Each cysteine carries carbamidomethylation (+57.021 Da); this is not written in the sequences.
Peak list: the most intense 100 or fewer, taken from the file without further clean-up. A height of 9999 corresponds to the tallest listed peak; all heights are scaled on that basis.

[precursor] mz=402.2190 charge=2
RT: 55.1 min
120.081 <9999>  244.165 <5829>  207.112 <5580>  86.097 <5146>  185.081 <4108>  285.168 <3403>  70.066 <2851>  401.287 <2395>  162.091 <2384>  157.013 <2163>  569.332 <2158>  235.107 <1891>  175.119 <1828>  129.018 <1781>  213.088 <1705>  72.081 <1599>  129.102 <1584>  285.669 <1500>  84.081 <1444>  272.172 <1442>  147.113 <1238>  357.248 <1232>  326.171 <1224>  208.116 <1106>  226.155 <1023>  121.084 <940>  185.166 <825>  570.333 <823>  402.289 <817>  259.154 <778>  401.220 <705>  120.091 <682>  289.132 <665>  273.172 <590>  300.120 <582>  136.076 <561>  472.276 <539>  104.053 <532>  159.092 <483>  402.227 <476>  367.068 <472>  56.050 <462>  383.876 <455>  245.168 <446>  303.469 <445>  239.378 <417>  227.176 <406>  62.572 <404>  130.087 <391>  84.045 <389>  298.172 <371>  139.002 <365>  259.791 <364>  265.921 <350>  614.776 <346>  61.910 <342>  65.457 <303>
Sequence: FSPDIPK [99%]
Formula: C38H58N8O11
Precursor error: +1.2 ppm
Matched intensity: 63%
Backbone bonds with an ion: 5 of 6
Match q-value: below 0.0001
From protein: Integral inner membrane protein (BATR1942_18355, A0ABM5M3C0)
Residues: 198-204
Organism: Bacillus atrophaeus
What each peak is: 70.066 immonium P | 84.081 immonium K-NH3 | 86.097 immonium L/I | 120.081 immonium F | 121.084 immonium F M+1 | 129.102 y1-H2O | 130.087 y1-NH3 | 147.113 y1 | 207.112 a2 | 208.116 a2 M+1 | 213.088 internal-PD | 226.155 y2-H2O | 235.107 b2 | 244.165 y2 | 245.168 y2 M+1 | 285.168 y5^2 | 285.669 y5^2 M+1 | 300.120 internal-SPD | 326.171 internal-PDI | 357.248 y3 | 472.276 y4 | 569.332 y5 | 570.333 y5 M+1

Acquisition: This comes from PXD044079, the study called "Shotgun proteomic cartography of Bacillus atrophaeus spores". The sample was taken from Bacillus atrophaeus ATCC 9372. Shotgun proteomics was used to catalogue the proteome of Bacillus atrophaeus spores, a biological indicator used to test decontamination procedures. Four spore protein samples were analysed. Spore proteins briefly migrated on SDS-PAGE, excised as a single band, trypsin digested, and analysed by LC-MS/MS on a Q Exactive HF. Recorded for this sample: strain: ATCC 9372; material: spores; extract: SDS-PAGE single band, trypsin digest. Digest: trypsin. MS/MS acquired on Q Exactive HF.